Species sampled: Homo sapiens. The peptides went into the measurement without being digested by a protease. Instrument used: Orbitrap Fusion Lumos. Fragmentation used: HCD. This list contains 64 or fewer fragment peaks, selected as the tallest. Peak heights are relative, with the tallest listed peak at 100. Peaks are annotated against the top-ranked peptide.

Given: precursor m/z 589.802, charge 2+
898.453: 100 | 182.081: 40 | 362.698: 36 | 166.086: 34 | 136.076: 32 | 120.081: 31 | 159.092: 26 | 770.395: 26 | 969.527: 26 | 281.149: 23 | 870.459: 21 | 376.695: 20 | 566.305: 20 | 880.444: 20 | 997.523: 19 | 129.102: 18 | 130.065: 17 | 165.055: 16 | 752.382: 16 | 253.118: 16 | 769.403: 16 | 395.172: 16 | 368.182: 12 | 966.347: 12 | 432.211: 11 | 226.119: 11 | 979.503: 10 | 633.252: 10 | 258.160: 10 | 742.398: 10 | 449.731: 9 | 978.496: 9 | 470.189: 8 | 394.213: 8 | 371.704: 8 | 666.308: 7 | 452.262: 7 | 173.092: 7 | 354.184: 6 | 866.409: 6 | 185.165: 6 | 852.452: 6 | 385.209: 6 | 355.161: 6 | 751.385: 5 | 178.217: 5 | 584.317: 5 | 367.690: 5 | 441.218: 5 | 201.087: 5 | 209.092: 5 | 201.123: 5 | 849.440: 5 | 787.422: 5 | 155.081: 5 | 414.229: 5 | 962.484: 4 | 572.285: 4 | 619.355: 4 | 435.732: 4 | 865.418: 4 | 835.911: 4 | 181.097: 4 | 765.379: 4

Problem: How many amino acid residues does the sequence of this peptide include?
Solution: Number of residues: 9.

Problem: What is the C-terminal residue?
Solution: Residue: tyrosine (Y).

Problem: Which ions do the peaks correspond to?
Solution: y1 +Y (182.081); y2 +V (281.149); b2 +EA (201.087); b5 +LRN (584.317); b6 +W (770.395); b7 +Q (898.453); b7++ (449.731); b8 +V (997.523); b4-H2O (452.262); b5-H2O (566.305); b6-H2O (752.382); b6-H2O++ (376.695); b7-H2O (880.444); b7-NH3++ (441.218); b8-H2O (979.503); a2 (173.092); a6 (742.398); a7 (870.459); a8 (969.527); imm Y (136.076); imm W (159.092)

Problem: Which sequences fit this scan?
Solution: EALRNWQVY
Probability correct: 0.99
Alternative assignments: -

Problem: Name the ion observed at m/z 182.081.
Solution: m/z 182.081 is due to y1, that is, the last residue (Y), charge 1+.

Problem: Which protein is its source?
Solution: Rhomboid domain-containing protein 2 (RHBDD2, Q6NTF9), residues 53 to 61.

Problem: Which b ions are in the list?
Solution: b2, b5, b6, b7 and b8.

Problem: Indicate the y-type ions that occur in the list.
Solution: y1 and y2.